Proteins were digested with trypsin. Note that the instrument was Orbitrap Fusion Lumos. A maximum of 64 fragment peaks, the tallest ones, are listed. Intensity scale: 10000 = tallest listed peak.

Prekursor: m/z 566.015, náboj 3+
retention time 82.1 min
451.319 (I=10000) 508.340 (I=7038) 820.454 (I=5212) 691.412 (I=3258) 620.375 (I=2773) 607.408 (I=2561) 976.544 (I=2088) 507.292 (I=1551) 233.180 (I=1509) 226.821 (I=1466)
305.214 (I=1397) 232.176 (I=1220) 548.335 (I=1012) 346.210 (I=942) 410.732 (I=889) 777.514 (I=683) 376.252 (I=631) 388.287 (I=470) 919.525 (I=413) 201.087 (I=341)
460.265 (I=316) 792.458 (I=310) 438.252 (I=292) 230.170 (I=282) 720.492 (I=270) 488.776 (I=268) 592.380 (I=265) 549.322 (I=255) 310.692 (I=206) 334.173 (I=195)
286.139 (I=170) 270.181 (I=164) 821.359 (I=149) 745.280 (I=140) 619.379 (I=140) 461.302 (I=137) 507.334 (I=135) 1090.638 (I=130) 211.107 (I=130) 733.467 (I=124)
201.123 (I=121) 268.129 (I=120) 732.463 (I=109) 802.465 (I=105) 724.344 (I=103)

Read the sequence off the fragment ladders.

Since the precursor at m/z 566.015 has charge 3+, its neutral mass is 1695.023 Da.

Reading from the C-terminal end, the y series starts at water plus a proton (19.018):
y1 451.319: +432.301 = K(+304.21)
y2 508.340: +57.021 = G
y3 607.408: +99.068 = V
y4 720.492: +113.084 = L/I
y5 777.514: +57.022 = G
Whole peptide (MH+) minus the last y ion: 918.52 = a stretch of undetermined residues

Starting from a proton (1.007), the b series reads from the N-terminus:
b1 376.252: +375.245 = A with the terminal +304.21
b2 507.292: +131.040 = M
b3 620.375: +113.083 = L/I
b4 691.412: +71.037 = A
b5 820.454: +129.042 = E
b6 919.525: +99.071 = V
b7 976.544: +57.019 = G

Calculated mass 1695.025 Da; matched peptide [TMTpro]-AMLAEVGLVGK[TMTpro]. Telling L from I takes more than these masses.

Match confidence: 99%
Assignments:
  201.087 internal AE
  268.129 internal EVG-H2O
  270.181 internal VGL
  286.139 internal EVG
  305.214 tag ion
  376.252 b1
  451.319 y1
  507.292 b2
  508.340 y2
  592.380 a3
  607.408 y3
  620.375 b3
  691.412 b4
  720.492 y4
  777.514 y5
  792.458 a5
  820.454 b5
  919.525 b6
  976.544 b7